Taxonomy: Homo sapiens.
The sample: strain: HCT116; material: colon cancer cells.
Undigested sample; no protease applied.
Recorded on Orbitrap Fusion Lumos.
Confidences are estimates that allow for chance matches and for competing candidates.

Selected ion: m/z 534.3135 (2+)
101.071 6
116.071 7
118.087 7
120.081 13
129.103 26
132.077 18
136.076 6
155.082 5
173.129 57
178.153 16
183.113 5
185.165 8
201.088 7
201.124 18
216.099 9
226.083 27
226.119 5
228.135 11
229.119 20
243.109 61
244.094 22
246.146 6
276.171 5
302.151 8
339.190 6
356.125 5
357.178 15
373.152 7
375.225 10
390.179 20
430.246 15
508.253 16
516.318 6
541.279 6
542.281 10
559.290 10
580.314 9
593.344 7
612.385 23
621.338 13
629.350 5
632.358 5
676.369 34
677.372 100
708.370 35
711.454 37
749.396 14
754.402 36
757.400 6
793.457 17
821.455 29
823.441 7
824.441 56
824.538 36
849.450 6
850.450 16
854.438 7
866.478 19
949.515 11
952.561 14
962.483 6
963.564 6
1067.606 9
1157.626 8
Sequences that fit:
* NELVIRVQP, 0.99
Mods: none
Formula: C47H82N14O14
Calculated mass: 1066.6135 Da
Precursor mass error: -1.0 ppm
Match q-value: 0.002
Source protein: Glucose-6-phosphate 1-dehydrogenase (G6PD, P11413)
Position in protein: 388-396
Protein's organism: Homo sapiens
Neutral mass: 1066.612 Da
Order not fixed by the main ion series: N1-E2, I5-Q8
Peak labels:
ion	m/z
y1	116.071
y5	612.385
y6	711.454
y7	824.538
b2	244.094
b3	357.178
b8	952.561
y2-H2O	226.119
b2-H2O	226.083
a2	216.099
immonium Q	101.071